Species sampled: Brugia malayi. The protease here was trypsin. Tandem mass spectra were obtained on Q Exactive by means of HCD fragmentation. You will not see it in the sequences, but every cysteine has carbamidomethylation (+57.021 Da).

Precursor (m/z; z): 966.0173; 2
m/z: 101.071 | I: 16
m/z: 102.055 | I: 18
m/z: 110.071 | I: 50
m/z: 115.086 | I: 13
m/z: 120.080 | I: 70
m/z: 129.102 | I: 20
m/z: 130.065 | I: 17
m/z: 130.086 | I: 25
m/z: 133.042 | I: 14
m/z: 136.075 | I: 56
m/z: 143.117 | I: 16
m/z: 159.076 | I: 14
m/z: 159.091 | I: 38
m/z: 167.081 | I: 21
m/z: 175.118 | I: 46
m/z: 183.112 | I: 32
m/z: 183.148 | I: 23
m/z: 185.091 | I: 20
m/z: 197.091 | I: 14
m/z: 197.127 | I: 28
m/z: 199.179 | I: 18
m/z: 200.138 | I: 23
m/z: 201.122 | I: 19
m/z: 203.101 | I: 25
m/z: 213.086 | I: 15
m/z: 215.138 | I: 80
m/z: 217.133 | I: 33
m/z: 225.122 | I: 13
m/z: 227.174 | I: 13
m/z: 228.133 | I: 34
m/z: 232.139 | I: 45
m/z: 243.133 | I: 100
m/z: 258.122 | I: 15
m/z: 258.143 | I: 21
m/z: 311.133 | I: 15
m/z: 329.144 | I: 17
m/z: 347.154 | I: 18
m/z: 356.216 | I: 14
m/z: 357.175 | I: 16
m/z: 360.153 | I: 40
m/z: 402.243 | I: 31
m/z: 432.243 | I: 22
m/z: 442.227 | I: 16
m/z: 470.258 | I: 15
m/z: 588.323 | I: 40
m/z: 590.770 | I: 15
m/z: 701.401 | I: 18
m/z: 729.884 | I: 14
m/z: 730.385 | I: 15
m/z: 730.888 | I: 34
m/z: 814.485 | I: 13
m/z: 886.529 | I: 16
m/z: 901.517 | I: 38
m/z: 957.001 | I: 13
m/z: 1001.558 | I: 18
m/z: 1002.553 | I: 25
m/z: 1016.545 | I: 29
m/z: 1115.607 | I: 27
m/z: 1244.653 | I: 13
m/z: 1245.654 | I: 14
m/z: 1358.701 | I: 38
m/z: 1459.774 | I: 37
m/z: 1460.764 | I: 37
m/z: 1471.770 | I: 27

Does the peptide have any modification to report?
No, none.

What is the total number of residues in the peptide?
Length: 18 residues.

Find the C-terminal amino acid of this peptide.
R, that is, arginine.

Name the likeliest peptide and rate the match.
TTSGIINEVDSLIWAVGR
Confidence in the match: firm

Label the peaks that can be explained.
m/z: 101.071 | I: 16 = none
m/z: 102.055 | I: 18 = E immonium
m/z: 110.071 | I: 50 = none
m/z: 115.086 | I: 13 = none
m/z: 120.080 | I: 70 = none
m/z: 129.102 | I: 20 = none
m/z: 130.065 | I: 17 = none
m/z: 130.086 | I: 25 = none
m/z: 133.042 | I: 14 = none
m/z: 136.075 | I: 56 = none
m/z: 143.117 | I: 16 = none
m/z: 159.076 | I: 14 = none
m/z: 159.091 | I: 38 = W immonium
m/z: 167.081 | I: 21 = none
m/z: 175.118 | I: 46 = y1
m/z: 183.112 | I: 32 = none
m/z: 183.148 | I: 23 = none
m/z: 185.091 | I: 20 = b2-H2O
m/z: 197.091 | I: 14 = none
m/z: 197.127 | I: 28 = none
m/z: 199.179 | I: 18 = none
m/z: 200.138 | I: 23 = none
m/z: 201.122 | I: 19 = none
m/z: 203.101 | I: 25 = b2
m/z: 213.086 | I: 15 = none
m/z: 215.138 | I: 80 = none
m/z: 217.133 | I: 33 = none
m/z: 225.122 | I: 13 = none
m/z: 227.174 | I: 13 = none
m/z: 228.133 | I: 34 = int. AVG
m/z: 232.139 | I: 45 = y2
m/z: 243.133 | I: 100 = none
m/z: 258.122 | I: 15 = none
m/z: 258.143 | I: 21 = int. SGI
m/z: 311.133 | I: 15 = none
m/z: 329.144 | I: 17 = b4-H2O
m/z: 347.154 | I: 18 = b4
m/z: 356.216 | I: 14 = none
m/z: 357.175 | I: 16 = int. INE
m/z: 360.153 | I: 40 = none
m/z: 402.243 | I: 31 = y4
m/z: 432.243 | I: 22 = none
m/z: 442.227 | I: 16 = b5-H2O
m/z: 470.258 | I: 15 = int. IINE
m/z: 588.323 | I: 40 = y5
m/z: 590.770 | I: 15 = none
m/z: 701.401 | I: 18 = y6
m/z: 729.884 | I: 14 = none
m/z: 730.385 | I: 15 = none
m/z: 730.888 | I: 34 = none
m/z: 814.485 | I: 13 = y7
m/z: 886.529 | I: 16 = none
m/z: 901.517 | I: 38 = y8
m/z: 957.001 | I: 13 = precursor-H2O++
m/z: 1001.558 | I: 18 = none
m/z: 1002.553 | I: 25 = none
m/z: 1016.545 | I: 29 = y9
m/z: 1115.607 | I: 27 = y10
m/z: 1244.653 | I: 13 = y11
m/z: 1245.654 | I: 14 = y11 M+1
m/z: 1358.701 | I: 38 = y12
m/z: 1459.774 | I: 37 = none
m/z: 1460.764 | I: 37 = none
m/z: 1471.770 | I: 27 = y13

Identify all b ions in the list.
b2 and b4.

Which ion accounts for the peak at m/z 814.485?
The ion y7 gives the peak at m/z 814.485; it corresponds to the last 7 residues (LIWAVGR), charge 1+.

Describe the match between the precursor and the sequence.
The expected m/z is 966.0153, making the error +2.1 ppm.